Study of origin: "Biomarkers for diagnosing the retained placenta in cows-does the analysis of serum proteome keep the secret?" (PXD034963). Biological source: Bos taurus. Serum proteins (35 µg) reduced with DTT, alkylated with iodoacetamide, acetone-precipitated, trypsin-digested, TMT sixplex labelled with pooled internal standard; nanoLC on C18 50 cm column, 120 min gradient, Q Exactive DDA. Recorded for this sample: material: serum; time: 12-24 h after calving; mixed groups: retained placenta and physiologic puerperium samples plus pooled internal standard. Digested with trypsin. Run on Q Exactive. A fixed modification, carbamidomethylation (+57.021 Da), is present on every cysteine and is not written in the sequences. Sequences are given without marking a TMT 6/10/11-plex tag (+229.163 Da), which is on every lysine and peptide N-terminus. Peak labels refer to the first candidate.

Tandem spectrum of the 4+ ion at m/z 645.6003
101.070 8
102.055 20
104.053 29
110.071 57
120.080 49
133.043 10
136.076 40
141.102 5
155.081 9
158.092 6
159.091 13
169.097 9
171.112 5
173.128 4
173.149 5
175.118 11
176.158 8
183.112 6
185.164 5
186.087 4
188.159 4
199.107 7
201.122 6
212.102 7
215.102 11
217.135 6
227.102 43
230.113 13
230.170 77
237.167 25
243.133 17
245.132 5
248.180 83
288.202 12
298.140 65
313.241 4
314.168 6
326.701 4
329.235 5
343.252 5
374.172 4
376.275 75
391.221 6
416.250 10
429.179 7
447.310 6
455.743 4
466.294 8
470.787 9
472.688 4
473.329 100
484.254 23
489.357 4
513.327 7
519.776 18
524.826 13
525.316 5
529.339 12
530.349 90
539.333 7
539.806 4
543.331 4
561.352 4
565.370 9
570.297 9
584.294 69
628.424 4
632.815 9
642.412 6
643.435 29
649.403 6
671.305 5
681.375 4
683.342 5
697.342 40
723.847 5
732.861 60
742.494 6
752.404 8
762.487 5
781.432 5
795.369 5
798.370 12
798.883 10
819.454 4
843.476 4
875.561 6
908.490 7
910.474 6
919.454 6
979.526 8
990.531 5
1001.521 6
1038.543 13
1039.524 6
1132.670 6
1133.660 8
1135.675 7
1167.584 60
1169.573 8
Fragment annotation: {"y1 +K": 376.275, "y2 +P": 473.329, "y2^2+": 237.167, "y3 +G": 530.349, "y4 +L": 643.435, "y5 +V": 742.494, "b1 +V": 329.235, "b2 +H": 466.294, "b3 +V": 565.370, "b4^2+ +S": 326.701, "b5 +E": 781.432, "b5^2+": 391.221, "b6 +E": 910.474, "b6^2+": 455.743, "b7^2+ +G": 484.254, "b8 +A": 1038.543, "b8^2+": 519.776, "b9 +E": 1167.584, "b9^2+": 584.294, "b10^2+ +P": 632.815, "b11^2+ +E": 697.342, "b12^2+ +A": 732.861, "b13^2+ +M": 798.370, "b15^2+ +LE": 919.454, "y3-NH3": 513.327, "b12-H2O^2+": 723.847, "int GP": 155.081, "int LG": 171.112, "int EP-CO": 199.107, "int ML-CO": 217.135, "int EP": 227.102, "int LE": 243.133, "int ML": 245.132, "int AEP": 298.140, "int MLE": 374.172, "int PEAM": 429.179, "int PEAMLE": 671.305, "E immonium": 102.055, "M immonium": 104.053, "H immonium": 110.071, "tag ion": 230.170}
Top candidate: VHVSEEGAEPEAMLEVLGPK - very high, 99%
PTMs: only the fixed ones
Elemental formula: C108[13C]8H189N25[15N]2O36S
Share of listed intensity explained: 65%
Bond coverage: 18 of 19
Neutral mass: 2578.372 Da
Order taken from the database: L14-E15